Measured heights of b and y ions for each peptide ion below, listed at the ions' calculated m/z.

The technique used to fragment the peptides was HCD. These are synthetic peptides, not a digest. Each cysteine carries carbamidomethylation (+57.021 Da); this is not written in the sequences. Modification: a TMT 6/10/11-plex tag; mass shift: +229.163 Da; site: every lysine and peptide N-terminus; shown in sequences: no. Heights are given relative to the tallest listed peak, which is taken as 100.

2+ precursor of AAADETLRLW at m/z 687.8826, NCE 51
205.10;10 [y1]
301.21;35 [b1]
318.18;4 [y2]
372.24;34 [b2]
443.28;23 [b3]
474.28;5 [y3]
558.31;100 [b4]
587.37;4 [y4]
687.35;45 [b5]
788.40;14 [b6]
817.46;8 [y6]
901.48;3 [b7]

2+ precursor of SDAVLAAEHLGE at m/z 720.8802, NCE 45
148.06;3 [y1]
205.08;5 [y2]
317.20;7 [b1]
318.17;1 [y3]
432.23;50 [b2]
455.22;3 [y4]
503.27;61 [b3]
562.30;1 [b9 2+]
602.33;100 [b4]
715.42;59 [b5]
786.46;44 [b6]
857.49;21 [b7]
986.54;10 [b8]

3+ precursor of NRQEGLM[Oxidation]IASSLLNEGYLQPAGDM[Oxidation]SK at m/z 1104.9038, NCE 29
376.28;14 [y1]
463.31;11 [y2]
475.74;36 [y7 2+]
537.78;5 [b7 2+]
539.77;2 [y8 2+]
610.34;14 [y3]
629.84;7 [b9 2+]
673.36;5 [b10 2+]
716.87;16 [b11 2+]
725.37;5 [y4]
757.42;9 [b4]
773.42;16 [b12 2+]
782.39;14 [y5]
829.96;9 [b13 2+]
853.43;7 [y6]
886.98;11 [b14 2+]
927.52;7 [b6]
950.48;100 [y7]
951.50;64 [b15 2+]
980.01;18 [b16 2+]
1061.54;34 [b17 2+]
1074.56;5 [b7]
1078.54;20 [y8]
1118.09;9 [b18 2+]
1182.11;27 [b19 2+]
1187.64;2 [b8]
1191.62;11 [y9]
1258.68;5 [b9]
1345.71;2 [b10]
1354.69;5 [y10]
1411.71;9 [y11]
1432.74;5 [b11]
1540.75;2 [y12]
1545.83;5 [b12]
1654.79;5 [y13]

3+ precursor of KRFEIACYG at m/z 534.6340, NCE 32
239.10;25 [y2]
372.27;2 [b2 2+]
399.13;4 [y3]
510.32;24 [b4 2+]
566.87;21 [b5 2+]
602.38;69 [b6 2+]
682.40;100 [b7 2+]
763.93;4 [b8 2+]
1203.76;2 [b6]

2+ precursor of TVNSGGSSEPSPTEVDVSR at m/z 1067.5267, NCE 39
175.12;37 [y1]
262.15;13 [y2]
331.22;73 [b1]
361.22;100 [y3]
430.29;36 [b2]
476.25;14 [y4]
544.33;32 [b3]
575.31;25 [y5]
631.36;14 [b4]
688.38;11 [b5]
704.36;8 [y6]
745.40;13 [b6]
832.44;17 [b7]
902.46;22 [y8]
919.47;17 [b8]
989.49;4 [y9]
1048.51;52 [b9]
1086.54;71 [y10]
1145.56;3 [b10]
1215.59;9 [y11]
1232.60;16 [b11]
1302.62;7 [y12]
1389.65;5 [y13]
1446.67;5 [y14]
1503.69;8 [y15]
1559.74;2 [b14]
1590.72;5 [y16]
1704.77;5 [y17]
1773.83;3 [b16]
1803.84;3 [y18]

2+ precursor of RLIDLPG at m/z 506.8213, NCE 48
173.09;63 [y2]
364.24;100 [b4 2+]
386.27;12 [b1]
420.78;1 [b5 2+]
499.36;6 [b2]
612.44;7 [b3]
727.47;36 [b4]

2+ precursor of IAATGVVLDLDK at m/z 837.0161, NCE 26
343.25;45 [b1]
376.28;100 [y1]
414.29;24 [b2]
485.33;24 [b3]
491.30;12 [y2]
586.38;23 [b4]
604.39;55 [y3]
643.40;6 [b5]
719.41;13 [y4]
742.47;29 [b6]
832.50;18 [y5]
841.53;30 [b7]
931.57;20 [y6]
954.62;20 [b8]
1069.65;44 [b9]
1087.66;22 [y8]
1182.73;10 [b10]
1188.70;16 [y9]
1259.74;14 [y10]
1297.76;55 [b11]
1330.78;36 [y11]

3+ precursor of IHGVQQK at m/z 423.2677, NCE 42
240.66;100 [b2 2+]
269.17;32 [b3 2+]
343.25;63 [b1]
376.28;48 [y1]
480.31;22 [b2]
504.33;21 [y2]
537.33;50 [b3]
632.39;8 [y3]
636.40;8 [b4]

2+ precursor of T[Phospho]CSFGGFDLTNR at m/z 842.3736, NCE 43
175.12;68 [y1]
289.16;16 [y2]
390.21;13 [y3]
411.18;8 [b1]
503.29;100 [y4]
618.32;7 [y5]
822.41;5 [y7]
879.43;15 [y8]
1026.50;7 [y9]
1113.53;6 [y10]
1273.56;5 [y11]

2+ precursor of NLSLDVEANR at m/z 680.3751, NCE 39
175.12;51 [y1]
289.16;8 [y2]
344.21;61 [b1]
360.20;49 [y3]
457.30;26 [b2]
489.24;8 [y4]
544.33;31 [b3]
588.31;93 [y5]
657.41;12 [b4]
703.34;10 [y6]
772.44;100 [b5]
816.42;7 [y7]
871.51;20 [b6]
903.45;20 [y8]
1000.55;20 [b7]
1016.54;14 [y9]
1071.59;6 [b8]
1185.63;9 [b9]

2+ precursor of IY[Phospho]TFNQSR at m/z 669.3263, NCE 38
175.12;100 [y1]
262.15;39 [y2]
343.25;68 [b1]
390.21;27 [y3]
504.25;26 [y4]
586.28;36 [b2]
651.32;32 [y5]
687.33;59 [b3]
752.37;18 [y6]
834.40;37 [b4]
948.44;50 [b5]
995.40;32 [y7]
1076.50;11 [b6]

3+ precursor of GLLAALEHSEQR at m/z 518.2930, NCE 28
175.12;11 [y1]
303.18;29 [y2]
328.66;68 [y5 2+]
393.18;13 [y6 2+]
400.28;5 [b2]
432.22;8 [y3]
449.72;20 [y7 2+]
485.24;5 [y8 2+]
513.36;16 [b3]
517.81;34 [b8 2+]
519.25;64 [y4]
561.33;11 [b9 2+]
584.40;49 [b4]
625.85;21 [b10 2+]
655.43;100 [b5]
656.31;58 [y5]
689.88;10 [b11 2+]
768.52;29 [b6]
785.35;42 [y6]
897.56;52 [b7]